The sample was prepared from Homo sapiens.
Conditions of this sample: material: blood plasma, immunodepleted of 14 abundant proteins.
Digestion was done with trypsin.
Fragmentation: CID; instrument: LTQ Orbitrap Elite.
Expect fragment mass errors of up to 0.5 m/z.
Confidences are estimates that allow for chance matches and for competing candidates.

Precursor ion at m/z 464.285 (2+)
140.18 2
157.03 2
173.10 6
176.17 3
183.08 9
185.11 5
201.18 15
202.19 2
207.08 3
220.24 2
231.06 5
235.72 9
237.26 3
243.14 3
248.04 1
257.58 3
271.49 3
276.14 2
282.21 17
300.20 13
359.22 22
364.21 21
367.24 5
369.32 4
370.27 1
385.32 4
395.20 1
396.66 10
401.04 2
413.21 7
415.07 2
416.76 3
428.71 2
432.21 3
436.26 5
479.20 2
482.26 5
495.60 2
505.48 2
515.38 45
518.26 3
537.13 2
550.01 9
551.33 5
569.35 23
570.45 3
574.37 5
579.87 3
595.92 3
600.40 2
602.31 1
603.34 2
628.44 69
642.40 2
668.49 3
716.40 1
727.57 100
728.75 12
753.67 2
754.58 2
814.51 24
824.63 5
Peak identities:
| m/z | ion |
|---|---|
| 359.22 | y3 |
| 515.38 | y4 |
| 628.44 | y5 |
| 727.57 | y6 |
| 364.21 | y6 2+ |
| 814.51 | y7 |
| 201.18 | b2 |
| 300.20 | b3 |
| 413.21 | b4 |
| 569.35 | b5 |
| 183.08 | b2-H2O |
| 282.21 | b3-H2O |
| 551.33 | b5-H2O |
| 173.10 | a2 |
| 385.32 | a4 |
| 570.45 | b5 isotope |
| 728.75 | y6 isotope |
Best candidate: ISVIRPSK(+27.99)
ID confidence: 80%
Could also be: ISVIRPS(+27.99)K, 10%
Source protein: Complement factor B (CFB, P00751)
Protein positions: 499-506
Organism: Homo sapiens
Precursor neutral mass: 926.555 Da